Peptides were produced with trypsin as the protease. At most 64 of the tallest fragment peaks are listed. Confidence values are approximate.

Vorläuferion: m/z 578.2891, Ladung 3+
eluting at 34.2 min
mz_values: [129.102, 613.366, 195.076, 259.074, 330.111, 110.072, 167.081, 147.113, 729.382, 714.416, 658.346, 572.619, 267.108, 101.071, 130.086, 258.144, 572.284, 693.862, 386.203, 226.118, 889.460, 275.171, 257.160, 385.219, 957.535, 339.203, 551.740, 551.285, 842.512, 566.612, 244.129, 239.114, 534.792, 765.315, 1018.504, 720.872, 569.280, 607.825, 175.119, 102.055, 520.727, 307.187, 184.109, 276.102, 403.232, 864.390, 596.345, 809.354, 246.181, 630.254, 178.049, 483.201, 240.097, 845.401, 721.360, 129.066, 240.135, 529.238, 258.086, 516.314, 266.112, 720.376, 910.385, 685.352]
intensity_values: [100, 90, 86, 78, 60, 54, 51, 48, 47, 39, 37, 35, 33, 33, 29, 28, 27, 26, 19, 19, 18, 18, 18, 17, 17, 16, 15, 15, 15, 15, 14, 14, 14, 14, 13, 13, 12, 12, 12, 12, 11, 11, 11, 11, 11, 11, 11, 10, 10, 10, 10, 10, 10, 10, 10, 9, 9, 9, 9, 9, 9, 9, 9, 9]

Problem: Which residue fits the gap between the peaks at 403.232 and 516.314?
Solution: The step is 113.082; leucine or isoleucine (L/I) has residue mass 113.084 and matches it.

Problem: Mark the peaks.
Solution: 147.113 -> y1 +K, 275.171 -> y2 +Q, 403.232 -> y3 +Q, 516.314 -> y4 +L, 613.366 -> y5 +P, 307.187 -> y5++, 714.416 -> y6 +T, 842.512 -> y7 +K, 957.535 -> y8 +D, 607.825 -> y10++ +EQ, 658.346 -> y11++ +T, 693.862 -> y12++ +A, 729.382 -> y13++ +A, 276.102 -> b2 +QM(+15.99), 129.102 -> y1-H2O, 130.086 -> y1-NH3, 257.160 -> y2-H2O, 258.144 -> y2-NH3, 385.219 -> y3-H2O, 386.203 -> y3-NH3, 596.345 -> y5-NH3, 534.792 -> y9-NH3++, 685.352 -> y12-NH3++, 720.376 -> y13-H2O++, 720.872 -> y13-NH3++, 259.074 -> b2-NH3, 330.111 -> b3-NH3, 630.254 -> b6-H2O, 551.740 -> b10-H2O++, 101.071 -> a1, 572.284 -> precursor-H2O+++, 572.619 -> precursor-NH3+++, 244.129 -> int DK, 339.203 -> int PLQ, 102.055 -> Imm-E

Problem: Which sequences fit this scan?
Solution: QM(+15.99)AATEQDKTPLQQK, 0.99

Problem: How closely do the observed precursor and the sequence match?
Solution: The theoretical value, m/z 578.2893, yields a relative error of -0.4 ppm.

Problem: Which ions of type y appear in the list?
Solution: y1, y2, y3, y4, y5, y6, y7, y8, y10, y11, y12 and y13.